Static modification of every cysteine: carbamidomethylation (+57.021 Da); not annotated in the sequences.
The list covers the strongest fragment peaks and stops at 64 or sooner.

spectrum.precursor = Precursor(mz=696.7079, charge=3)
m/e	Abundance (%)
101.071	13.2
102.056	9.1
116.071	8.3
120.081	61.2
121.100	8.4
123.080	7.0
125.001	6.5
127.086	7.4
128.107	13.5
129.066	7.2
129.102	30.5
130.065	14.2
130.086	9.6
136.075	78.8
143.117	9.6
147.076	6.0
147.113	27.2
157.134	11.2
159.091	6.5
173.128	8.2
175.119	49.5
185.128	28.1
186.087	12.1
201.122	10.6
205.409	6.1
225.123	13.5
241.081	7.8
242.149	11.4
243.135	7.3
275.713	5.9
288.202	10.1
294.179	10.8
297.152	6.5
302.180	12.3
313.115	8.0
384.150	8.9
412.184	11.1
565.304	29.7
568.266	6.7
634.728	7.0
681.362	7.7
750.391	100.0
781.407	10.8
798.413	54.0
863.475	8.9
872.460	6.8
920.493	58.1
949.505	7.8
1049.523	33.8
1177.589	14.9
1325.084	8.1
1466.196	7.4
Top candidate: IAIADNTVIQEGLGQYNIR
ID confidence: 0.99
Lower-ranked matches: n/a
PTMs: none | Elemental formula: C91H150N26O30 | Theoretical neutral mass: 2087.1011 Da | Mass error: +0.4 ppm | Backbone bonds with an ion: 9 of 18 | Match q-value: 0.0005 | Source protein: 60S ribosomal protein L7 (PTTT1_LOCUS23247, A0A8J9T5X0) | Species: Phaeodactylum tricornutum | Measured neutral mass: 2087.102 Da
Peak identities:
750.39 y6
136.08 Imm-Y
920.49 y8
175.12 y1
1049.52 y9
565.30 y4
185.13 b2
1177.59 y10
101.07 Imm-Q
186.09 int. GQ
242.15 int. IQ
157.13 a2
781.41 b8-NH3
201.12 int. TV
288.20 y2
102.06 Imm-E
863.48 y7
173.13 int. TV-CO
681.36 b7-H2O

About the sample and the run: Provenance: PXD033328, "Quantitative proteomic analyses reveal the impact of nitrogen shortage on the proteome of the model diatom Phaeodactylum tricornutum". The sample originates from Phaeodactylum tricornutum. Conditions of this sample: strain: Pt1 CCMP2561; material: cells; time: 7 days. Peptides were produced with trypsin as the protease. For these measurements the instrument was Q Exactive HF and fragmentation was done by HCD.